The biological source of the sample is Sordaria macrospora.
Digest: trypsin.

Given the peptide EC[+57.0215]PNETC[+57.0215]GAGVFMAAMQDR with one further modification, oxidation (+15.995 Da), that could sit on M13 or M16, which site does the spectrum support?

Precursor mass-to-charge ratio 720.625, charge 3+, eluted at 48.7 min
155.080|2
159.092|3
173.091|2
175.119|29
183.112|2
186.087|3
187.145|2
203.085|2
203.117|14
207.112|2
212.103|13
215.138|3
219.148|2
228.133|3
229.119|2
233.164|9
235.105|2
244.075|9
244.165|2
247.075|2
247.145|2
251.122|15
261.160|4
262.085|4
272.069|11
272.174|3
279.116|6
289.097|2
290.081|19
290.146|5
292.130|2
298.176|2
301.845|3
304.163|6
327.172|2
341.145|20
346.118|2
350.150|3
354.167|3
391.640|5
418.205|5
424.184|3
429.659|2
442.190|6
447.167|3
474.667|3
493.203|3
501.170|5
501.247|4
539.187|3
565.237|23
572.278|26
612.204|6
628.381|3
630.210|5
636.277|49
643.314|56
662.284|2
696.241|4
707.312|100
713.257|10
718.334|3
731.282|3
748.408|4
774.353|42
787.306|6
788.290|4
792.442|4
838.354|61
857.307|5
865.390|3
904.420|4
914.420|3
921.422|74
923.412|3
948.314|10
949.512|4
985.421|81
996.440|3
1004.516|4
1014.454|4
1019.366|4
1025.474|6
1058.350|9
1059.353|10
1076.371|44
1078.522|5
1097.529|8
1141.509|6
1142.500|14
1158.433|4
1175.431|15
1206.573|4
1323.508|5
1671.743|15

y(4) at 565.237, y(5) at 636.277 and y(6) at 707.312 can be matched with the modification on M16, but not with it on M13. EC[+57.0215]PNETC[+57.0215]GAGVFMAAM[+15.9949]QDR, with M16 as the site.

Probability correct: 0.99
Peak assignments: {"y(1)": 175.119, "int. GAG": 186.087, "int. MA": 203.085, "int. PN": 212.103, "int. VF-CO": 219.148, "int. AGV": 228.133, "int. VF": 247.145, "int. FM-CO": 251.122, "a(2)": 262.085, "b(2)-H2O": 272.069, "int. FM": 279.116, "int. C[+57.0215]GA": 289.097, "b(2)": 290.081, "y(2)": 290.146, "int. GVF": 304.163, "int. PNE": 341.145, "int. C[+57.0215]GAG": 346.118, "int. FMA": 350.150, "y(6)++": 354.167, "y(3)": 418.205, "int. PNET": 442.190, "b(4)": 501.170, "y(4)": 565.237, "y(5)-CH4SO": 572.278, "b(5)-H2O": 612.204, "b(5)": 630.210, "y(5)": 636.277, "y(6)-CH4SO": 643.314, "y(6)": 707.312, "b(6)-H2O": 713.257, "y(7)-CH4SO": 774.353, "y(7)": 838.354, "y(8)-CH4SO": 921.422, "b(8)": 948.314, "y(8)": 985.421, "b(9)": 1019.366, "b(10)-H2O": 1058.350, "b(10)-NH3": 1059.353, "b(10)": 1076.371, "y(10)": 1141.509, "b(11)-NH3": 1158.433, "b(11)": 1175.431}